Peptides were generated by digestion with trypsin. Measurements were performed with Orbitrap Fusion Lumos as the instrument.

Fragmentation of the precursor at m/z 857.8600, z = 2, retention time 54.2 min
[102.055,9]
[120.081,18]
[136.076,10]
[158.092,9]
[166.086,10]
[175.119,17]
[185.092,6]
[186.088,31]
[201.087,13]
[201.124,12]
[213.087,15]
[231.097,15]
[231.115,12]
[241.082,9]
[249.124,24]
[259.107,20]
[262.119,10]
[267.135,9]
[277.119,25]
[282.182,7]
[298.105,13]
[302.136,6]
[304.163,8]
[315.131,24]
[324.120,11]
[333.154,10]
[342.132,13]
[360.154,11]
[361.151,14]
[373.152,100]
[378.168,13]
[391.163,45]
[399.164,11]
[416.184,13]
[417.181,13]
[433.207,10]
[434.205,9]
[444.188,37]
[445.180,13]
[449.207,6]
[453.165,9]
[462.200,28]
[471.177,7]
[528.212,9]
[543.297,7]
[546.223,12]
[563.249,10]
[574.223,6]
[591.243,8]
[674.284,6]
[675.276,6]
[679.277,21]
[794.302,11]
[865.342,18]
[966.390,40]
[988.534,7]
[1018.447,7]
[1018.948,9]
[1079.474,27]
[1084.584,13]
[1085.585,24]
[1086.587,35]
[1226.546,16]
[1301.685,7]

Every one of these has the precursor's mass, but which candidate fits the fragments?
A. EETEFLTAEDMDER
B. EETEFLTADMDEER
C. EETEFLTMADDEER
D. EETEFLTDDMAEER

Candidate B, EETEFLTADMDEER. The counts of b and y ions that match are 7 for A, 9 for B, 7 for C and 7 for D.

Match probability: 0.99
Identified fragments:
| m/z | ion |
|---|---|
| 102.055 | a1 |
| 120.081 | Imm-F |
| 158.092 | y1-NH3 |
| 175.119 | y1 |
| 231.097 | a2 |
| 241.082 | b2-H2O |
| 304.163 | y2 |
| 342.132 | b3-H2O |
| 378.168 | int. TEF |
| 416.184 | y3-NH3 |
| 433.207 | y3 |
| 471.177 | b4-H2O |
| 679.277 | y5 |
| 794.302 | y6 |
| 865.342 | y7 |
| 966.390 | y8 |
| 1018.447 | b9-H2O |
| 1079.474 | y9 |
| 1226.546 | y10 |